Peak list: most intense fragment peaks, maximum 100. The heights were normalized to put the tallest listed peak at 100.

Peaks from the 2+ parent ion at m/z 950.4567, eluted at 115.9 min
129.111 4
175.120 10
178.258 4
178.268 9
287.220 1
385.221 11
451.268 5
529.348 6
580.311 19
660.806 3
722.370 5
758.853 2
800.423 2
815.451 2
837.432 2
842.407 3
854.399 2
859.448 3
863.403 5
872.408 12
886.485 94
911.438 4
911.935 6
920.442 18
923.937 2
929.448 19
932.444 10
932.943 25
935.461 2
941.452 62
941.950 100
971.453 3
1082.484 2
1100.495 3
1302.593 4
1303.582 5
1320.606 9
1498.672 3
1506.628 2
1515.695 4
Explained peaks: y1 +R = 175.120 | y3 +YL = 451.268 | y4 +E = 580.311 | y6 +FD = 842.407 | y7 +E = 971.453 | y8 +E = 1100.495 | y11 +QMR = 1515.695 | y13^2+ +LD = 872.408 | b3 +RLD = 385.221 | b6 +QMR = 800.423 | b10 = 1320.606 | b10^2+ = 660.806 | b13^2+ +EYL = 863.403 | y8-H2O = 1082.484 | y11-NH3 = 1498.672 | b10-H2O = 1302.593 | b10-NH3 = 1303.582 | b13-H2O^2+ = 854.399 | parent-H2O^2+ = 941.452 | parent-NH3^2+ = 941.950
Possible peptides: {"RLDQMREEFDEYLR": 0.99}
Mods: none; Formula: C81H126N24O27S; Backbone bonds with an ion: 8 of 13; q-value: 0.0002; Protein: Hypothetical conserved protein (RHE_CH00018, Q2KE85); Protein's organism: Rhizobium etli; Observed mass: 1898.899 Da; Stretches of unproven order: L2-D3, Q4-R6, F9-D10, Y12-L13

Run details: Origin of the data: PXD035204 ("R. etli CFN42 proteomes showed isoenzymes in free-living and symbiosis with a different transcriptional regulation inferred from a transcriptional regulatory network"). The sample derives from Rhizobium etli CFN 42. The sample: strain: CFN42; material: bacteroids from root nodules; setting: symbiosis with Phaseolus vulgaris; time: 18 days post-inoculation. The protease here was trypsin. Instrument: LTQ (fragmentation by HCD).